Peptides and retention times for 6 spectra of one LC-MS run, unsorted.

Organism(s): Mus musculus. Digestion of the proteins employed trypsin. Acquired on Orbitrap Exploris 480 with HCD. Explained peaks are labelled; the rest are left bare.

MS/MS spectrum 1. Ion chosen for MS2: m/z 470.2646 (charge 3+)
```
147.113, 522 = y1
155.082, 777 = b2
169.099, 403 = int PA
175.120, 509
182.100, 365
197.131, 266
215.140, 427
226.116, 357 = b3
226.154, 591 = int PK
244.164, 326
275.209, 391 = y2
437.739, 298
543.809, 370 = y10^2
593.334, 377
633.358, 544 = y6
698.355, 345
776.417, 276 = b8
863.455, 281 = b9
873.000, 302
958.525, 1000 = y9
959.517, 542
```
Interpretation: GPAPKPDLSAAEKK (near certain)
RT: 35.8 min

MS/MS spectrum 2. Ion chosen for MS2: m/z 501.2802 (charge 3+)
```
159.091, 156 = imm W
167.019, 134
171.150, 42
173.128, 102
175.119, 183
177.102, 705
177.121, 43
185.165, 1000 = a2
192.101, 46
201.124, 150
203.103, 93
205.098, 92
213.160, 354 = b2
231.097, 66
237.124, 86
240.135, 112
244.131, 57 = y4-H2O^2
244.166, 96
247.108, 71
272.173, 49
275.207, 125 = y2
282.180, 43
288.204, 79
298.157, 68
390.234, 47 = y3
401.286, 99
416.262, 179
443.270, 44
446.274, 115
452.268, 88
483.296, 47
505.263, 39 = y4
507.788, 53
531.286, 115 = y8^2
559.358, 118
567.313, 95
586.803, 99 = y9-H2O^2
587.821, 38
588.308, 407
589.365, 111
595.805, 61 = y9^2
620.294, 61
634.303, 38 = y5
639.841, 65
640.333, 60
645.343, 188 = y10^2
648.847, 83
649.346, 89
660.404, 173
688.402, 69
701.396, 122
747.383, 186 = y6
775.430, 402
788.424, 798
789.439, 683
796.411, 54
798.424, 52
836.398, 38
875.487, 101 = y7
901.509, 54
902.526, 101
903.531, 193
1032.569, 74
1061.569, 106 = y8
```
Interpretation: LVVEWKLEDDKK (near certain)
Probable co-eluting peptide: VLSIGDGIAR, charge 2, m/z 500.79; its peaks: 175.119 [y1], 416.262 [y4], 588.308 [y6], 701.396 [y7], 788.424 [y8], 901.509 [y9]
RT: 71.1 min

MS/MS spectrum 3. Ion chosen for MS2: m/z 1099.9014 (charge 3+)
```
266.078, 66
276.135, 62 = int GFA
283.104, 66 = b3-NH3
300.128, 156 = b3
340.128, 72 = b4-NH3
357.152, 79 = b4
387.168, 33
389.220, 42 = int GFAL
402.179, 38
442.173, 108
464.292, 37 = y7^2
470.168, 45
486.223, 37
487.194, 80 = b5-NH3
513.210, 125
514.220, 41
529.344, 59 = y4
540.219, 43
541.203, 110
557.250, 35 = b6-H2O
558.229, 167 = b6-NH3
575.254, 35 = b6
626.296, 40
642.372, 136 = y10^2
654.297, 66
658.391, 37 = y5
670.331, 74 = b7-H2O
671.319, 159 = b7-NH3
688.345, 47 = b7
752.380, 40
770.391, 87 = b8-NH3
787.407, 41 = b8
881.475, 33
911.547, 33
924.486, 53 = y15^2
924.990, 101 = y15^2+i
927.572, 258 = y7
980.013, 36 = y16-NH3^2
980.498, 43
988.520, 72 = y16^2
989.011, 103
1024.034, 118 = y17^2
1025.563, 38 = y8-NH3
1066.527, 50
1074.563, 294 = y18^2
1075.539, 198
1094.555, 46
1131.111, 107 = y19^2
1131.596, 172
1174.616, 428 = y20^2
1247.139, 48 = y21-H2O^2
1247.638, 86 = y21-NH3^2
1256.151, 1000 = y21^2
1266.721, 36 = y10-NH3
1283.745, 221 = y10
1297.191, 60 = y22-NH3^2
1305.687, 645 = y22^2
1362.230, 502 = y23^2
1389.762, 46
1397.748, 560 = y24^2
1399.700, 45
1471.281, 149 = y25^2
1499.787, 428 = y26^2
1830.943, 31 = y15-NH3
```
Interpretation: NGQGFALVYSITAQSTFNDLQDLREQILR (near certain)
RT: 124.7 min

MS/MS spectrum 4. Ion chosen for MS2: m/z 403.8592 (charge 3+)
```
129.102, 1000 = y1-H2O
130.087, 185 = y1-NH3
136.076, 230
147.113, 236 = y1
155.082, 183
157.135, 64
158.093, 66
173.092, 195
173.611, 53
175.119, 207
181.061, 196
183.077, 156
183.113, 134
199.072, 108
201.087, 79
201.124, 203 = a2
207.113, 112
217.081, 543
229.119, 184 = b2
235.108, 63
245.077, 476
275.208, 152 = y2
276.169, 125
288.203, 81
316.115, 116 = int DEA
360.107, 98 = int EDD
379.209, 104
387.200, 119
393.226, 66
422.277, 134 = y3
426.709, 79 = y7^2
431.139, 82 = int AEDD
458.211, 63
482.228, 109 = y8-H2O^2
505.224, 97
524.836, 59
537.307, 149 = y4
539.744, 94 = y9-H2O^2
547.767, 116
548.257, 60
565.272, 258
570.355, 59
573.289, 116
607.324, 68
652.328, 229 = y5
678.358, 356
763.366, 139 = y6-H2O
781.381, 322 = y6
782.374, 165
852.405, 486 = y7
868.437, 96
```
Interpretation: LDEAEDDFKK (near certain)
RT: 36.6 min

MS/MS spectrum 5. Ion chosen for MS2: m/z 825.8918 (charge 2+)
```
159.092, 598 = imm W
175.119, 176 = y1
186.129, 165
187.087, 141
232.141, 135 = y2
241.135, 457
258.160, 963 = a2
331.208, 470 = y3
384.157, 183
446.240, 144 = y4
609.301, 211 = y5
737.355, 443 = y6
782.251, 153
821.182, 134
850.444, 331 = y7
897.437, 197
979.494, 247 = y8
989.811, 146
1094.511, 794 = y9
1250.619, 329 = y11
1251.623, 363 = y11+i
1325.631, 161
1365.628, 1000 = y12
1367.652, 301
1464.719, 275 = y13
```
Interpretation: WVDGVDEIQYDVGR (near certain)
RT: 91.6 min

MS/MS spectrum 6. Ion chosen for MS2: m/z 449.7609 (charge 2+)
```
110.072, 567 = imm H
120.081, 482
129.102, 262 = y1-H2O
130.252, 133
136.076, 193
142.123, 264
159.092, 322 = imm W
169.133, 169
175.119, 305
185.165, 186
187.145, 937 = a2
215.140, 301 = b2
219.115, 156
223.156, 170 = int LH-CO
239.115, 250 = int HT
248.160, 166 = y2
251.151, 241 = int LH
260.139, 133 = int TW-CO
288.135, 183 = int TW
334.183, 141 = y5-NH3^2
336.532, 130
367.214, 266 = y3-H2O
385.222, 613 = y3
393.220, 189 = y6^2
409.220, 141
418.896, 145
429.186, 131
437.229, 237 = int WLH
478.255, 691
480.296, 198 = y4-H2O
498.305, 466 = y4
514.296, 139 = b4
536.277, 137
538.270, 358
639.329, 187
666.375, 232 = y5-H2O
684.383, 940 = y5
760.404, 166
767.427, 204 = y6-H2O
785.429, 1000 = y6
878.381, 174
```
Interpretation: ITWLHTK (near certain)
RT: 54.7 min